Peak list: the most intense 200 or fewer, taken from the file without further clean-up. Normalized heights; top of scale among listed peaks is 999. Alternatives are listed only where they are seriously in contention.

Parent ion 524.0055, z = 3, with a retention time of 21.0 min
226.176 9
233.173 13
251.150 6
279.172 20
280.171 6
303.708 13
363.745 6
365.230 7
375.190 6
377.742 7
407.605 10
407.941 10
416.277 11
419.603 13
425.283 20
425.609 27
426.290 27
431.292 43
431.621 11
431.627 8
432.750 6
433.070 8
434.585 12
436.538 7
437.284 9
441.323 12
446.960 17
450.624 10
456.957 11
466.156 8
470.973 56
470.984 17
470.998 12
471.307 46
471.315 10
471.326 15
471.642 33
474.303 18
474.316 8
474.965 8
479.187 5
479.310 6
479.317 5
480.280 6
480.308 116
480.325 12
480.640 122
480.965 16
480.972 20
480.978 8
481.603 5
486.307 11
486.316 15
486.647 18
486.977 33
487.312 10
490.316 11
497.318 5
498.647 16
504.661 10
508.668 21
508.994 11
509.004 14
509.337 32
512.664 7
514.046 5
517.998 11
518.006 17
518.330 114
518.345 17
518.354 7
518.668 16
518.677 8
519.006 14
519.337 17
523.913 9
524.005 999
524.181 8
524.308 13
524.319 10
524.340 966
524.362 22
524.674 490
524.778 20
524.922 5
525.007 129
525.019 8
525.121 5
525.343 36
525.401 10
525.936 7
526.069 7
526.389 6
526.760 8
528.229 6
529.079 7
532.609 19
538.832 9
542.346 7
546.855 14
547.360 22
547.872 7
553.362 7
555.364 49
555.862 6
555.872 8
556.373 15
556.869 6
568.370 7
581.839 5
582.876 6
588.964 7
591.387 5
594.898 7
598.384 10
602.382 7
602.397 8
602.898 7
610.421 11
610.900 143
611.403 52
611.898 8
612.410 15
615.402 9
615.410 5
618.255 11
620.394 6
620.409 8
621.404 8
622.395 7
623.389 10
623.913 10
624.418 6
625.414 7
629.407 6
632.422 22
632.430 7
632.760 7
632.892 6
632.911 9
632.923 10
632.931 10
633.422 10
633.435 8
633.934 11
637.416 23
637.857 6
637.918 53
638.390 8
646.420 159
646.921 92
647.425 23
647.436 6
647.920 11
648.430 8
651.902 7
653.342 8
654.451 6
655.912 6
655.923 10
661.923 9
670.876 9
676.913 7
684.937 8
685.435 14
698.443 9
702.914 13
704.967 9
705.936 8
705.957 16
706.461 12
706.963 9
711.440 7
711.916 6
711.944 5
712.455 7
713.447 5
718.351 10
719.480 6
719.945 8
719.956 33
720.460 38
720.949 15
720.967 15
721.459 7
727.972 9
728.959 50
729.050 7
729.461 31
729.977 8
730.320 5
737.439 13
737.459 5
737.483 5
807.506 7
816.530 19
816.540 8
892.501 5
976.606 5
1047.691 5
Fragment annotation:
279.172  y2
591.387  y5
719.480  y6
816.530  y7
622.395  y11++
377.742  b7++
490.316  b9++
546.855  b10++
610.900  b11++
646.420  b12++
719.956  b13++
737.439  b7-NH3
602.397  b11-NH3++
637.416  b12-H2O++
637.918  b12-NH3++
711.440  b13-NH3++
517.998  precursor-H2O+++
518.330  precursor-NH3+++
524.005  precursor+++
518.668  precursor-NH3+++ M+1
519.006  precursor-NH3+++ M+2
519.337  precursor-NH3+++ M+3
602.898  b11-NH3++ M+1
611.403  b11++ M+1
646.921  b12++ M+1
647.425  b12++ M+2
711.944  b13-NH3++ M+1
720.460  b13++ M+1
720.967  b13++ M+2
Likeliest peptide: VARLSARPKIKAFL (90%)
Molecular formula: C73H128N22O16
Calculated monoisotopic mass: 1568.9879 Da
Error: +4.3 ppm
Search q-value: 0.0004
Observed mass: 1568.995 Da
Order taken from the database: V1-R3, L4-R7

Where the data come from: Sampled organism(s): Mus musculus. Sample details: material: liver; extract: endogenous peptide extract. Digestion enzyme: none used. Which instrument? timsTOF HT.